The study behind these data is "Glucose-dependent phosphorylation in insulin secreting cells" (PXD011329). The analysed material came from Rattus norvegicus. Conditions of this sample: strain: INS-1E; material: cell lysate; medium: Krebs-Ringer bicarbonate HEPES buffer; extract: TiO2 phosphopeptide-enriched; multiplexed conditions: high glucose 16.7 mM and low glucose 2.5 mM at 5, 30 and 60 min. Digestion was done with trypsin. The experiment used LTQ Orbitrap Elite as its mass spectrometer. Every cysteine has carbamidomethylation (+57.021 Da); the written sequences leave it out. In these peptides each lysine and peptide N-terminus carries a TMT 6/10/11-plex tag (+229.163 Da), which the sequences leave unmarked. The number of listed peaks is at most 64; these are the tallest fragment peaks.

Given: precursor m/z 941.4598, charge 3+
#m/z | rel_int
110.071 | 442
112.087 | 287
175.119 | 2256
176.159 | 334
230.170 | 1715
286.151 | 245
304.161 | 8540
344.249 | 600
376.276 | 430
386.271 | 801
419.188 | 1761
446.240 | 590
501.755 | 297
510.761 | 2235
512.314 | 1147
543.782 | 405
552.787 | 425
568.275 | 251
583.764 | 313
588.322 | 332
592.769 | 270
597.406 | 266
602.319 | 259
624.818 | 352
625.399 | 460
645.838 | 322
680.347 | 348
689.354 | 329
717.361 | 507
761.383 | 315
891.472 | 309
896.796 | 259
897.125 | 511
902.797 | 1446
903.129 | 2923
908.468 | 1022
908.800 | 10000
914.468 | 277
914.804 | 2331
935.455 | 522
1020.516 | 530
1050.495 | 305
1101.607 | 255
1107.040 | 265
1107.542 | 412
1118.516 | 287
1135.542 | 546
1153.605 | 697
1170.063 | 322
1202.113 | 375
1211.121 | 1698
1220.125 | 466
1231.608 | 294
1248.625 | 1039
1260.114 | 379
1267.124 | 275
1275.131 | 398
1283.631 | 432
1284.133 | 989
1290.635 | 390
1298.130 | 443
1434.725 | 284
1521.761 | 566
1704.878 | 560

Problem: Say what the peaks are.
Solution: 175.12: y1, 304.16: y2, 419.19: y3, 891.47: y5, 446.24: y5++, 1020.52: y6, 510.76: y6++, 1135.54: y7, 568.28: y7++, 1248.63: y8, 624.82: y8++, 1434.73: y10, 1521.76: y11, 761.38: y11++, 1050.50: y17++, 1107.04: y18++, 386.27: b1, 1260.11: b19++, 286.15: y2-H2O, 501.76: y6-H2O++, 1118.52: y7-NH3, 1231.61: y8-NH3, 1170.06: y20-H3PO4++, 512.31: b3-H3PO4, 625.40: b4-H3PO4, 552.79: b9-H3PO4++, 592.77: b9-H2O++, 602.32: b10-H3PO4++, 645.84: b11-H3PO4++, 689.35: b12-H3PO4++, 1704.88: b15-H3PO4, 1153.61: b18-H3PO4++, 1211.12: b19-H3PO4++, 908.80: parent-H3PO4+++, 935.46: parent-H2O+++, 588.32: internal-KDD, 717.36: internal-DEKD, 112.09: immonium R-NH3, 230.17: cleaved tag, 1107.54: y18++ 13C

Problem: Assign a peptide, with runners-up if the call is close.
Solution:
* RGS[+79.9663]ISSMSSVSSVLDEKDDER, 90%

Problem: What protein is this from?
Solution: Rabenosyn, RAB effector (Rbsn, D3ZL11), residues 227 to 247.